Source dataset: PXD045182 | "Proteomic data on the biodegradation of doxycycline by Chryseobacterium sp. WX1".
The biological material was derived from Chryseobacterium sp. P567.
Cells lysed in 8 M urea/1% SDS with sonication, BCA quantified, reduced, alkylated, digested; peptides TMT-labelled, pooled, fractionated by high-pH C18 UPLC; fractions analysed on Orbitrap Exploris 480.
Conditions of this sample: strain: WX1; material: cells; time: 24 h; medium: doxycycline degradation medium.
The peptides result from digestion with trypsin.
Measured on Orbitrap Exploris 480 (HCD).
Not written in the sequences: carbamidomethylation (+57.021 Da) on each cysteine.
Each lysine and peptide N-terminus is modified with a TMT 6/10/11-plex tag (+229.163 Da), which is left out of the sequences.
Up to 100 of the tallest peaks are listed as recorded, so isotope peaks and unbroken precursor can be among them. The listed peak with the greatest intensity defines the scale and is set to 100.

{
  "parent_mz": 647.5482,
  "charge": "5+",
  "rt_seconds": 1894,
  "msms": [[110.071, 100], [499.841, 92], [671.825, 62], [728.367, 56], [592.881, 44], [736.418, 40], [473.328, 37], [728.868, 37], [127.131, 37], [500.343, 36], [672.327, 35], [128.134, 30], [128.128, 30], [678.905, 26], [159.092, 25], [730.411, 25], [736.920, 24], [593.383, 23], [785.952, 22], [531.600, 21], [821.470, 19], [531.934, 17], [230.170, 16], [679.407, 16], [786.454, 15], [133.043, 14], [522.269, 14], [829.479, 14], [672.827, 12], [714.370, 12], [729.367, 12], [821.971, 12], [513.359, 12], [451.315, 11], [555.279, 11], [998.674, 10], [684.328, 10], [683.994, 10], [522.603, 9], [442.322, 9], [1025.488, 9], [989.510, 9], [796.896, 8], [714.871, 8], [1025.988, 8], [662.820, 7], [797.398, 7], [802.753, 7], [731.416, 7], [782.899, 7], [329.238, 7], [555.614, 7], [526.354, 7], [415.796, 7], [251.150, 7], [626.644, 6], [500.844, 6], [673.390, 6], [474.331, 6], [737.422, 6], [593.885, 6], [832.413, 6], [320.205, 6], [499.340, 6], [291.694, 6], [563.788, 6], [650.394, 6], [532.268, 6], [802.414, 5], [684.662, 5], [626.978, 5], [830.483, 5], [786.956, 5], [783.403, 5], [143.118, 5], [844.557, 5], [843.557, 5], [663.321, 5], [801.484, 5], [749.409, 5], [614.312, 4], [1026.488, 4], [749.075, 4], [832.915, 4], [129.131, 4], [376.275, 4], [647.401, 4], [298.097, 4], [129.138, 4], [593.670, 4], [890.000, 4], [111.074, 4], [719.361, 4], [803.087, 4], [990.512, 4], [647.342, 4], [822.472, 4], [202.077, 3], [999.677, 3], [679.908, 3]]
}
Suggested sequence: VIACGVCHTDLHAVDGDWPAKPK (0.99)
Modifications: only the fixed ones | Mass error: -1.5 ppm | Matched intensity: 93% | Cleavages seen: 22 of 22 | Precursor neutral mass: 3232.705 Da | Stretches of unproven order: none
Matched peaks: 110.071 immonium H, 111.074 immonium H 13C, 127.131 reporter, 128.128 reporter, 128.134 reporter, 129.131 reporter, 129.138 reporter, 133.043 immonium C(cam), 159.092 immonium W, 230.170 tag ion, 251.150 internal LH, 298.097 internal CH, 329.238 b1, 376.275 y1, 415.796 y3^2+, 442.322 b2, 451.315 y4^2+, 473.328 y2, 474.331 y2 13C, 499.841 y5^2+, 500.343 y5^2+ 13C, 500.844 y5^2+ 13C2, 513.359 b3, 526.354 internal PAK, 531.600 b12^3+, 531.934 b12^3+ 13C, 532.268 b12^3+ 13C2, 555.279 b13^3+, 555.614 b13^3+ 13C, 563.788 b8^2+, 592.881 y6^2+, 593.383 y6^2+ 13C, 593.670 y12^3+, 593.885 y6^2+ 13C2, 614.312 b9^2+, 626.644 b15^3+, 626.978 b15^3+ 13C, 650.394 y7^2+, 662.820 b10-H2O^2+, 663.321 b10-H2O^2+ 13C, 671.825 b10^2+, 672.327 b10^2+ 13C, 672.827 b10^2+ 13C2, 673.390 b4, 678.905 y8^2+, 679.407 y8^2+ 13C, 679.908 y8^2+ 13C2, 683.994 b17^3+, 684.328 b17^3+ 13C, 684.662 b17^3+ 13C2, 719.361 b11-H2O^2+, 728.367 b11^2+, 728.868 b11^2+ 13C, 729.367 b11^2+ 13C2, 730.411 b5, 731.416 b5 13C, 736.418 y9^2+, 736.920 y9^2+ 13C, 737.422 y9^2+ 13C2, 749.075 y16^3+, 749.409 y16^3+ 13C, 785.952 y10^2+, 786.454 y10^2+ 13C, 786.956 y10^2+ 13C2, 796.896 b12^2+, 797.398 b12^2+ 13C, 801.484 a6, 802.414 y17^3+, 802.753 y17^3+ 13C, 803.087 y17^3+ 13C2, 821.470 y11^2+, 821.971 y11^2+ 13C, 822.472 y11^2+ 13C2, 829.479 b6, 830.483 b6 13C, 832.413 b13^2+, 832.915 b13^2+ 13C, 890.000 y12^2+, 989.510 b7, 990.512 b7 13C, 998.674 y5, 999.677 y5 13C, 1025.488 b17^2+, 1025.988 b17^2+ 13C, 1026.488 b17^2+ 13C2